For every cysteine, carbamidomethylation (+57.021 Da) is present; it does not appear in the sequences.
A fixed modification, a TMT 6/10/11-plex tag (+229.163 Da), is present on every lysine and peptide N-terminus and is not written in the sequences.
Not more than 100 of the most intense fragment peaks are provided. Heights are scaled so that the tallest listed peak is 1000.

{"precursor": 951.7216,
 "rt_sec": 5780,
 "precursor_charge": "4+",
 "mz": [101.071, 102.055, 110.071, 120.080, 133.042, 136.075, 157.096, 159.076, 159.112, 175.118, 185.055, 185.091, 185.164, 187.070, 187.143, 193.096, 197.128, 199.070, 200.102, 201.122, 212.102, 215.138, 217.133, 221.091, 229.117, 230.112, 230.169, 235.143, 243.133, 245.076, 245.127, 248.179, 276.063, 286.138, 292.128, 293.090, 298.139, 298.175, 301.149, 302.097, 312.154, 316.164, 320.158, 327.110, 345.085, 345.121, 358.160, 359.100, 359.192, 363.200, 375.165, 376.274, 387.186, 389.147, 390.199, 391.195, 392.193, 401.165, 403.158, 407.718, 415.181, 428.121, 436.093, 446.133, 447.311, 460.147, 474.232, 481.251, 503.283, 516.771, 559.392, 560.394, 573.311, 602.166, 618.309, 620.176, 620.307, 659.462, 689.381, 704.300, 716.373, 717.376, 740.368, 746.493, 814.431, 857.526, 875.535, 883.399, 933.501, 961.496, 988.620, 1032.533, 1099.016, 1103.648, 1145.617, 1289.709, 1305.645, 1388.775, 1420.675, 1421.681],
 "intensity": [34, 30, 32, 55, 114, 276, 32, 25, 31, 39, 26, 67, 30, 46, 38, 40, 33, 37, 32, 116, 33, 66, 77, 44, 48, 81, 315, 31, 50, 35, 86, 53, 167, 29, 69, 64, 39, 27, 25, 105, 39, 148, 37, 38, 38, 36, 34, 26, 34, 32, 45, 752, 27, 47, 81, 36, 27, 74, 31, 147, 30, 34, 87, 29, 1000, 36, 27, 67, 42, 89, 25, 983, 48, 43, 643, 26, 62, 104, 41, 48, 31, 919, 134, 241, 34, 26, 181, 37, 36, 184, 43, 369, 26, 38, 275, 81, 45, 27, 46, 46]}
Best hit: CLDVPFAICDCTTLTQAGYVGEDIESVIAK
Confidence: almost certain, 99%
Mods: only the fixed ones; Monoisotopic mass: 3802.8873 Da; Cleavages seen: 20 of 29; Protein match: ATP-dependent clpX-like chaperone, mitochondrial (Clpx, Q9JHS4); Precursor neutral mass: 3802.857 Da
Matched peaks:
376.274 → y_1 +K
447.311 → y_2 +A
560.394 → y_3 +I
659.462 → y_4 +V
746.493 → y_5 +S
875.535 → y_6 +E
988.620 → y_7 +I
1103.648 → y_8 +D
1289.709 → y_10 +GE
1388.775 → y_11 +V
390.199 → b_1 +C
503.283 → b_2 +L
618.309 → b_3 +D
717.376 → b_4 +V
814.431 → b_5 +P
961.496 → b_6 +F
1032.533 → b_7 +A
1145.617 → b_8 +I
1305.645 → b_9 +C
1420.675 → b_10 +D
857.526 → y_6-H2O
689.381 → a_4
933.501 → a_6
157.096 → int(VG)
159.076 → int(GE-CO)
187.070 → int(GE)
187.143 → int(TL-CO)
193.096 → int(GY-CO)
197.128 → int(VP)
200.102 → int(QA)
201.122 → int(LD-CO)
212.102 → int(TQ-H2O)
215.138 → int(TL)
217.133 → int(PF-CO)
221.091 → int(GY)
229.117 → int(LD)
230.112 → int(TQ)
243.133 → int(IE)
245.076 → int(ED)
245.127 → int(PF)
276.063 → int(CD)
286.138 → int(VGE)
292.128 → int(AGY)
301.149 → int(TQA)
302.097 → int(GED)
312.154 → int(DVP)
316.164 → int(PFA)
320.158 → int(GYV)
358.160 → int(EDI)
389.147 → int(ICD)
391.195 → int(AGYV)
401.165 → int(VGED)
415.181 → int(GEDI)
436.093 → int(CDC)
704.300 → int(PFAICD)
101.071 → imm. Q
102.055 → imm. E
120.080 → imm. F
133.042 → imm. C(cam)
136.075 → imm. Y
230.169 → cleaved tag
1421.681 → b_10 isotope

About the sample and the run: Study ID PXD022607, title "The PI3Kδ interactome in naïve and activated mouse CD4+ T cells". Sample: Mus musculus. Recorded for this sample: material: CD4+ T cell blasts; extract: streptavidin affinity purification; mixed: p110δ-AviTag vs control pull-down, unstimulated vs TCR-stimulated. Digestion of the proteins employed trypsin. Measured on Q Exactive Plus (HCD).